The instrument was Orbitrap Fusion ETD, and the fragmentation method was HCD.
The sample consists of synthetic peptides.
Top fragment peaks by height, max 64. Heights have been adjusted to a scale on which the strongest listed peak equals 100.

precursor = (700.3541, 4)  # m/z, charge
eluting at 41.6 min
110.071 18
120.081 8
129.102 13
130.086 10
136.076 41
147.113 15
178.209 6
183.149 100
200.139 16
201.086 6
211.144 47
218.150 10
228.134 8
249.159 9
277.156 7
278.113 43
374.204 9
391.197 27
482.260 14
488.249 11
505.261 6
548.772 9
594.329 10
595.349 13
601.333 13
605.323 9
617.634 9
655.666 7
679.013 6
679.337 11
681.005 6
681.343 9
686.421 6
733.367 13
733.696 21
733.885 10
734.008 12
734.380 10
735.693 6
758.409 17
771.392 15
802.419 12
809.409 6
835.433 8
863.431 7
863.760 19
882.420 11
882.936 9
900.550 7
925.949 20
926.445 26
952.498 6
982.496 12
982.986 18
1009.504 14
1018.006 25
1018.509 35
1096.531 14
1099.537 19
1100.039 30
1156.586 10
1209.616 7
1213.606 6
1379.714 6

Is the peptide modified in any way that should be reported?
Yes. To report: carbamidomethylation on C10.

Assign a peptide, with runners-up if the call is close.
PIYNLYAISC(+57.02)HSGILSGGHYITYAK (99%)

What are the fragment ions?
110.07 is immonium H; 129.10 is y1-H2O; 130.09 is y1-NH3; 136.08 is immonium Y; 147.11 is y1; 183.15 is a2; 200.14 is y2-H2O; 211.14 is b2; 218.15 is y2; 228.13 is internal-NL; 249.16 is internal-IY-CO; 277.16 is internal-IY; 278.11 is internal-YN; 374.20 is b3; 391.20 is internal-IYN; 482.26 is y4; 488.25 is b4; 505.26 is y9^2; 548.77 is y10^2; 595.35 is y5; 601.33 is b5; 605.32 is y11^2; 617.63 is y17^3; 679.01 is y19^3; 679.34 is y19^3 isotope; 681.01 is b19^3; 681.34 is b19^3 isotope; 733.37 is y20^3; 733.70 is y20^3 isotope; 733.89 is y14^2; 734.38 is y14^2 isotope; 758.41 is y6; 802.42 is y15^2; 835.43 is b7; 863.43 is y23^3; 863.76 is y23^3 isotope; 882.42 is y16^2; 882.94 is y16^2 isotope; 925.95 is y17^2; 926.45 is y17^2 isotope; 952.50 is y8; 982.50 is y18^2; 982.99 is y18^2 isotope; 1009.50 is y9; 1018.01 is y19^2; 1018.51 is b9-NH3; 1096.53 is y10; 1099.54 is y20^2; 1100.04 is y20^2 isotope; 1209.62 is y11; 1379.71 is y13

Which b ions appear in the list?
b2, b3, b4, b5, b7 and b19.

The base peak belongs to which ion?
m/z 183.149 corresponds to a2, i.e. the first 2 residues (PI), charge 1+, minus CO.